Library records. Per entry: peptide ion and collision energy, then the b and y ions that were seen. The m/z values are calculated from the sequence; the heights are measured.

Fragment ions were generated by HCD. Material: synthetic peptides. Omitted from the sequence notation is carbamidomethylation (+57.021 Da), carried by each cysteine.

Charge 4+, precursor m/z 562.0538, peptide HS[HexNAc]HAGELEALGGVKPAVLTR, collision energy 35
175.119 10 y1
283.122 1 b3 2+
328.708 10 y6 2+
389.251 5 y3
392.756 4 y7 2+
411.672 3 b6 2+
488.319 6 y4
499.311 17 y10 2+
532.736 4 b8 2+
555.853 10 y11 2+
559.356 8 y5
568.254 2 b9 2+
591.372 10 y12 2+
606.679 7 y18 3+
655.893 7 y13 2+
656.409 100 y6
712.435 5 y14 2+
784.504 18 y7
805.467 9 y16 2+
840.986 7 y17 2+
883.572 2 y8
909.515 13 y18 2+
940.594 8 y9
997.615 28 y10
1110.699 6 y11
1181.736 5 y12
1310.779 2 y13

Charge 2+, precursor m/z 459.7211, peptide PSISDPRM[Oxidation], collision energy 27
166.053 40 y1
185.092 24 b2
298.176 4 b3
377.198 4 b7 2+
385.208 2 b4
419.207 100 y3
500.235 33 b5
534.234 2 y4
621.266 17 y5
734.350 18 y6
753.389 24 b7
821.382 26 y7

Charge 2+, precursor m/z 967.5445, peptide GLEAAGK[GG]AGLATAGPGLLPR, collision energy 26
171.113 6 b2
175.119 12 y1
272.172 35 y2
300.155 6 b3
371.193 18 b4
385.256 54 y3
442.230 20 b5
498.340 5 y4
499.251 6 b6
555.361 7 y5
652.414 22 y6
709.436 38 y7
718.423 7 y14 2+
741.389 50 b7
746.933 33 y15 2+
780.473 23 y8
782.452 21 y16 2+
812.426 42 b8
817.970 26 y17 2+
869.448 8 b9
881.520 49 y9
882.492 26 y18 2+
952.557 51 y10
982.532 26 b10
1053.569 21 b11
1122.663 100 y12
1154.616 9 b12
1193.700 91 y13
1225.654 13 b13
1282.675 13 b14
1435.838 14 y14
1492.859 27 y15
1549.833 8 b17
1563.897 8 y16
1662.917 13 b18

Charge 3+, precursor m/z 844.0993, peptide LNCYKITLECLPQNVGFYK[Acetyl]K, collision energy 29
147.113 13 y1
228.134 9 b2
317.218 19 y2
340.165 12 b5 2+
388.165 7 b3
480.282 13 y3
551.228 8 b4
561.801 66 y9 2+
568.294 3 b9 2+
618.343 10 y10 2+
627.350 4 y4
648.310 3 b10 2+
679.323 7 b5
684.372 40 y5
783.440 14 y6
792.407 12 b6
893.455 4 b7
897.483 30 y7
1006.539 8 b8
1025.542 9 y8
1122.594 100 y9
1135.582 14 b9
1235.678 3 y10
1295.612 14 b10
1408.696 8 b11

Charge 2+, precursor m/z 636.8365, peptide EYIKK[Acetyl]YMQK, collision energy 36
147.113 41 y1
275.171 27 y2
293.113 74 b2
406.212 36 y3
434.241 24 y6 2+
490.784 17 y7 2+
569.275 56 y4
572.315 8 y8 2+
704.398 13 b5
739.381 85 y5
867.476 100 y6
980.560 34 y7
998.502 4 b7
1126.560 1 b8

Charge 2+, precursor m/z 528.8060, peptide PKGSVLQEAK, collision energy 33
147.113 21 y1
218.150 22 y2
226.155 24 b2
283.176 3 b3
347.193 11 y3
469.277 4 b5
475.251 11 y4
480.280 27 y9 2+
582.361 5 b6
588.335 15 y5
687.404 7 y6
710.420 3 b7
774.436 11 y7
831.457 100 y8
839.462 7 b8
910.499 4 b9
959.552 23 y9

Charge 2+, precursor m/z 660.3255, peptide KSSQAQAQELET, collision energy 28
120.066 25 y1
216.134 5 b2
249.108 31 y2
303.166 3 b3
315.664 4 b6 2+
351.182 11 b7 2+
362.192 11 y3
415.212 24 b8 2+
431.225 11 b4
479.733 100 b9 2+
491.235 5 y4
502.262 19 b5
536.275 21 b10 2+
600.796 11 b11 2+
619.293 4 y5
630.321 36 b6
690.330 3 y6
701.358 27 b7
829.416 36 b8
958.459 92 b9
1071.543 53 b10
1200.585 3 b11

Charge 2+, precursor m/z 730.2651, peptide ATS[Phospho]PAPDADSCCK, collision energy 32
147.113 2 y1
173.092 3 b2
307.143 3 y2
340.090 7 b3
437.143 1 b4
467.174 3 y3
476.679 34 y8 2+
508.180 3 b5
512.197 3 y9 2+
554.206 9 y4
560.724 6 y10 2+
669.233 5 y5
740.270 11 y6
855.297 5 y7
952.350 100 y8
1023.387 8 y9
1120.440 17 y10

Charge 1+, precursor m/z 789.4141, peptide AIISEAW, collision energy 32
185.128 100 b2
205.097 52 y1
276.134 78 y2
298.213 49 b3
385.245 18 b4
492.209 9 y4
514.287 11 b5

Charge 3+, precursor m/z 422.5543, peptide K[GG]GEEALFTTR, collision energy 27
175.119 6 y1
189.111 1 y3 2+
262.645 12 y4 2+
276.167 10 y2
300.167 3 b2
315.148 1 b5 2+
319.187 1 y5 2+
377.214 59 y3
429.209 6 b3
524.283 100 y4
558.252 16 b4
629.289 70 b5
637.367 16 y5
708.404 3 y6
742.373 29 b6

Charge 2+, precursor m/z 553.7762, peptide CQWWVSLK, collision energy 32
147.113 46 y1
260.197 20 y2
289.096 74 b2
347.229 73 y3
446.297 49 y4
475.176 28 b3
632.377 55 y5
661.255 8 b4
818.456 100 y6
946.515 5 y7

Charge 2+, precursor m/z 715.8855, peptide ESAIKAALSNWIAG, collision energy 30
147.076 12 y2
217.082 5 b2
260.160 11 y3
288.119 12 b3
401.203 6 b4
446.240 4 y4
529.298 6 b5
586.309 38 b11 2+
600.335 10 b6
671.372 15 b7
784.456 19 b8
871.488 11 b9
985.531 100 b10
1171.611 53 b11

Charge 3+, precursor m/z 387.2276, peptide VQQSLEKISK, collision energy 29
147.113 48 y1
228.134 35 b2
234.145 100 y2
347.229 43 y3
356.193 5 b3
359.229 13 y6 2+
402.745 29 y7 2+
443.225 5 b4
466.774 8 y8 2+
475.324 46 y4
530.803 8 y9 2+
604.366 60 y5
717.451 30 y6
804.483 63 y7
932.541 2 y8

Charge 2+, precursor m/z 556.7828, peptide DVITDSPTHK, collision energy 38
147.113 11 y1
215.103 68 b2
284.172 44 y2
328.187 5 b3
385.219 11 y3
393.193 3 y7 2+
429.234 3 b4
449.735 3 y8 2+
482.272 42 y4
569.304 58 y5
684.331 40 y6
785.379 100 y7
898.463 37 y8